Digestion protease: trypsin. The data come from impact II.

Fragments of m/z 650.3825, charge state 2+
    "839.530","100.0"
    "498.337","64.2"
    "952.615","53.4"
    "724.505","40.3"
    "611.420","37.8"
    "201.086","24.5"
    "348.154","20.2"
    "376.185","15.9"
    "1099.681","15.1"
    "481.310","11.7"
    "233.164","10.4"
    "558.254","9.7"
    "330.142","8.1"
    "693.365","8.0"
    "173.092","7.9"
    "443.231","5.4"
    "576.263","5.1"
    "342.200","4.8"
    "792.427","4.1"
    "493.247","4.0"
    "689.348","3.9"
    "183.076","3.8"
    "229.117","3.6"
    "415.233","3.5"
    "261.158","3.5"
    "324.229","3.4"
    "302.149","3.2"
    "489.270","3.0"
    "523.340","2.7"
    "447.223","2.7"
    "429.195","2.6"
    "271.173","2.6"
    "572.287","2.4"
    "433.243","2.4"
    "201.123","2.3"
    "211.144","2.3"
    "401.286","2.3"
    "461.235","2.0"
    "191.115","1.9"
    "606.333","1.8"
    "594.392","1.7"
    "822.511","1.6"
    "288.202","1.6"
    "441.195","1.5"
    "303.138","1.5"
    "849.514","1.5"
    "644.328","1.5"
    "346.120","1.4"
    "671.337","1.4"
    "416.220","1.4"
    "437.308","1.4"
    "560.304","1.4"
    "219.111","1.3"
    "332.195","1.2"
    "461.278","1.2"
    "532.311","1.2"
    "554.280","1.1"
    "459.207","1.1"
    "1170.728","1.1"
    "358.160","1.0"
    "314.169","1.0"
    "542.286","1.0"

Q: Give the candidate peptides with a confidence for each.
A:
  EAFLDLLPLIR: 0.99

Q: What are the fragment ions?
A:
288.20 → y2
401.29 → y3
498.34 → y4
611.42 → y5
724.51 → y6
839.53 → y7
952.62 → y8
1099.68 → y9
1170.73 → y10
201.09 → b2
348.15 → b3
461.24 → b4
576.26 → b5
689.35 → b6
271.17 → y2-NH3
481.31 → y4-NH3
594.39 → y5-NH3
822.51 → y7-NH3
183.08 → b2-H2O
330.14 → b3-H2O
443.23 → b4-H2O
558.25 → b5-H2O
671.34 → b6-H2O
173.09 → a2
433.24 → a4
201.12 → internal-LD-CO
211.14 → internal-LP
219.11 → internal-AF
229.12 → internal-LD
233.16 → internal-FL-CO
261.16 → internal-FL
324.23 → internal-LLP
332.20 → internal-AFL
342.20 → internal-LDL
376.19 → internal-FLD
437.31 → internal-LLPL
447.22 → internal-AFLD
489.27 → internal-FLDL

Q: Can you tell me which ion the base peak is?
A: The identity of the m/z 839.530 peak is y7: the last 7 residues (DLLPLIR), charge 1+.

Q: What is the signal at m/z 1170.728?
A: Peak m/z 1170.728 -> y10: the last 10 residues (AFLDLLPLIR), charge 1+.

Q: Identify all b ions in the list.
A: b2, b3, b4, b5 and b6.